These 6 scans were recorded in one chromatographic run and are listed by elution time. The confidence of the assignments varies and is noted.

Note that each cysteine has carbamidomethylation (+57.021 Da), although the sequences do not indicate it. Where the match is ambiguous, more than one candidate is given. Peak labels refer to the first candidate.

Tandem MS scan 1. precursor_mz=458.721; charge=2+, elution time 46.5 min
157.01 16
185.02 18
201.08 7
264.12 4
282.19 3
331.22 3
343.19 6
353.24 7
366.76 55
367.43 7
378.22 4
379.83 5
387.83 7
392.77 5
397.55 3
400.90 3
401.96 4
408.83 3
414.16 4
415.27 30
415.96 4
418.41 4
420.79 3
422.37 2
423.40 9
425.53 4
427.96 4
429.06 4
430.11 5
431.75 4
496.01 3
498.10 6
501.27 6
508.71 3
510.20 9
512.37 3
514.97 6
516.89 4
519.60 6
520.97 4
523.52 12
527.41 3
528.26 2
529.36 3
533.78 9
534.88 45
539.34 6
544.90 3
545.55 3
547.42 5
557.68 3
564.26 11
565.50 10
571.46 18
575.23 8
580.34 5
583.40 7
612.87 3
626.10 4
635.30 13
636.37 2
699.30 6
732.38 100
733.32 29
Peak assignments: 378.22 y3 +CKA, 564.26 y4 +W, 635.30 y5 +A, 732.38 y6 +P, 366.76 y6²⁺, 415.27 y7²⁺ +P, 185.02 b2 +SP, 282.19 b3 +P, 353.24 b4 +A, 539.34 b5 +W, 699.30 b6 +C, 264.12 b3-H2O, 157.01 a2, 636.37 y5 M+1, 733.32 y6 M+1
Sequence: SPPAWCKA (0.99)
Modifications: only the fixed ones; Formula: C41H61N11O11S; Intensity explained: 51%; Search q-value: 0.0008; Protein: Small ribosomal subunit protein uS15 (rps13, P28189); Position in protein: 21-28

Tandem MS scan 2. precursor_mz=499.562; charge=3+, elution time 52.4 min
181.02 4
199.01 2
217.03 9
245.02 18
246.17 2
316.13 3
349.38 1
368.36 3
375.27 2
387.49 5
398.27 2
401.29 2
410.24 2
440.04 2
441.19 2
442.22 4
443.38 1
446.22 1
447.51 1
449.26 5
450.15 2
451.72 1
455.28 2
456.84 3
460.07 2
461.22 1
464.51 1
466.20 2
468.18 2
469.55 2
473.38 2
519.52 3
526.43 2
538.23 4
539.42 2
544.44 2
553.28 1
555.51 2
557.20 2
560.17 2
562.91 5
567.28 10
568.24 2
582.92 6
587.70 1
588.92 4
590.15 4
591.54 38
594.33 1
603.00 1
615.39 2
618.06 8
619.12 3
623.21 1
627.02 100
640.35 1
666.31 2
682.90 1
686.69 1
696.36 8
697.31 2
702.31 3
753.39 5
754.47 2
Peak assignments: 567.28 y5, 696.36 y6 +E, 562.91 y10²⁺, 591.54 y11²⁺ +G, 627.02 y12²⁺ +A, 245.02 b2 +DE, 316.13 b3 +A, 702.31 b7, 401.29 b8²⁺ +V, 618.06 y12-H2O²⁺, 442.22 b5-H2O, 217.03 a2, 568.24 y5 M+1, 697.31 y6 M+1
Sequence: DEAGSKNVESMMAK (0.99)
Modifications: none; Formula: C59H101N17O24S2; Intensity explained: 66%; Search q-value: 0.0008; Protein: Phosphoglycerate kinase (pgk1, O60101); Position in protein: 256-269

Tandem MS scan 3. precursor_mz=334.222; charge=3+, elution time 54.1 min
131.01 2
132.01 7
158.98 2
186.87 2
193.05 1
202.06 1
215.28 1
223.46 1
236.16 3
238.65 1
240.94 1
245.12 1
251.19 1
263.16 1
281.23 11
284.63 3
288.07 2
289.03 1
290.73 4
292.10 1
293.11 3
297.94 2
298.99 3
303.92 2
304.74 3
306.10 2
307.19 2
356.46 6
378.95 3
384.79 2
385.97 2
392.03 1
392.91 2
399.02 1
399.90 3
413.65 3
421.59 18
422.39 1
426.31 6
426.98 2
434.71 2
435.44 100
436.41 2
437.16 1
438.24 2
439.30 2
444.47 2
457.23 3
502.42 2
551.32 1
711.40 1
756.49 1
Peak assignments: 132.01 y1 +I, 502.42 y4 +RTL, 421.59 y7²⁺ +KIV, 457.23 y8²⁺ +A, 158.98 b2 +SA, 378.95 b7²⁺, 435.44 b8²⁺ +L, 426.31 b8-H2O²⁺
Sequence: SAKIVRTLI (0.90); alternatively SKVAIRTLL (0.10)
The fragments do not clearly separate these candidates.
Modifications: none; Formula: C45H85N13O12; Intensity explained: 60%; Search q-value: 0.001; Protein: Probable 26S proteasome regulatory subunit rpn6 (rpn6, Q9P7S2); Position in protein: 83-91

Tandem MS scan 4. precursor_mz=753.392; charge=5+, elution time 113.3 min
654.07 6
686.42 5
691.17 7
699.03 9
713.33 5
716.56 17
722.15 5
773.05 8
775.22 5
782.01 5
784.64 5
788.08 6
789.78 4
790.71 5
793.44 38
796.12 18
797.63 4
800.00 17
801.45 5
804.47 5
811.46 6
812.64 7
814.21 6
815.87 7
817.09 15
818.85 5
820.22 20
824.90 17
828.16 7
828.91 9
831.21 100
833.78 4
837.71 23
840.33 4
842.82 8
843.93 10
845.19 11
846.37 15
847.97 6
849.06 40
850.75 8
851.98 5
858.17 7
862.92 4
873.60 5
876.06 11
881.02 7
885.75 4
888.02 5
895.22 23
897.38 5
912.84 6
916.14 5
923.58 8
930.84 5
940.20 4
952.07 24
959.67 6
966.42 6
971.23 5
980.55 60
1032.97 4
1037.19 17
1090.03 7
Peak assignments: 952.07 y17²⁺, 980.55 y18²⁺ +G, 1037.19 y19²⁺ +I, 796.12 y22³⁺ +PSQ, 824.90 y23³⁺ +S, 793.44 y14²⁺ or b22³⁺
Sequence: DAWLEARGKTYSPSQIGGFILSKMR(+0.98)ETASTYLGK (0.25); alternatively DAWLEARGKTYSPSQIGGFILSKMRETASTYLGK at M+1 (0.05); alternatively another sequence or form (0.70)
Deamidation and a 13C precursor both add about 1 Da.

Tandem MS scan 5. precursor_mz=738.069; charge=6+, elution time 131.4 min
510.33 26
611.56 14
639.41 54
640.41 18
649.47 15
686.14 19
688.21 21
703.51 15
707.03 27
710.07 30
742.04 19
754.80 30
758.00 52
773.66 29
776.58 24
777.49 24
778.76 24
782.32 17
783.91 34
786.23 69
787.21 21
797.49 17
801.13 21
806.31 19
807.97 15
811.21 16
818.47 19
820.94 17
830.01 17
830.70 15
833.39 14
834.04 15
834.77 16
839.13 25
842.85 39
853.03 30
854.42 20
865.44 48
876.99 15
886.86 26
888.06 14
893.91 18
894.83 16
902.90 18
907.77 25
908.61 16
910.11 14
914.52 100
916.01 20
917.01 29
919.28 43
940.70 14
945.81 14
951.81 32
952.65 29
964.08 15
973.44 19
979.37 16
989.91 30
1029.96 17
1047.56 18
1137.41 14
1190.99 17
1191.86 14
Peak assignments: 510.33 y4, 639.41 y5 +E, 786.23 y13²⁺, 806.31 b8, 951.81 b25³⁺, 640.41 y5 M+1
Sequence: DGSFQLTGQEISQMIRHKLPVLIFLLNNRGYTIEIQIH at M+1 (0.55); alternatively another sequence or form (0.45)

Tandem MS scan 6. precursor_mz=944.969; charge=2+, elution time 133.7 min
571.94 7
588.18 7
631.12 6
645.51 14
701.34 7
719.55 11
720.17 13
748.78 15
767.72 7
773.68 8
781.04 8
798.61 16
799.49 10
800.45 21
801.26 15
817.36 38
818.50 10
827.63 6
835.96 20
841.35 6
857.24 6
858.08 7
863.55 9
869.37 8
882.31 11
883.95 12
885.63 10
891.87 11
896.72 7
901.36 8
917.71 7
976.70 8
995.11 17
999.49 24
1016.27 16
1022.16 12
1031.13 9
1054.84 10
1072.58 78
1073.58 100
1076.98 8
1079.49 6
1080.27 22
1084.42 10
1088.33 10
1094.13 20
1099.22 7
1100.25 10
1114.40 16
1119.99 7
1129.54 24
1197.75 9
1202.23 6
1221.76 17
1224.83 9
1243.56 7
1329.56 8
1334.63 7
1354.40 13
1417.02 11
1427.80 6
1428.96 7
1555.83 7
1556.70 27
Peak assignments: 1072.58 y10, 1329.56 y13 +SGI, 817.36 b8, 1084.42 b11 +PLG, 1427.80 b14 +MIV, 1555.83 b15 +Q, 800.45 b8-NH3, 818.50 b8 M+1
Sequence: DVCNASGIPLGMIVQPFA (0.70); alternatively another sequence or form (0.30)

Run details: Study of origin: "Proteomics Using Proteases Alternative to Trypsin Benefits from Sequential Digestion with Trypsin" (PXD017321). Sample source (organism): Schizosaccharomyces pombe OY26. Conditions of this sample: strain: oy26; material: whole cell lysate; extract: in-gel digest with AspN. The protein sample was treated with Asp-N for digestion. The peptide ions were fragmented by CID; the mass spectrometer was LTQ Orbitrap Elite. Fragment masses are of low resolution, good to about 0.5 m/z.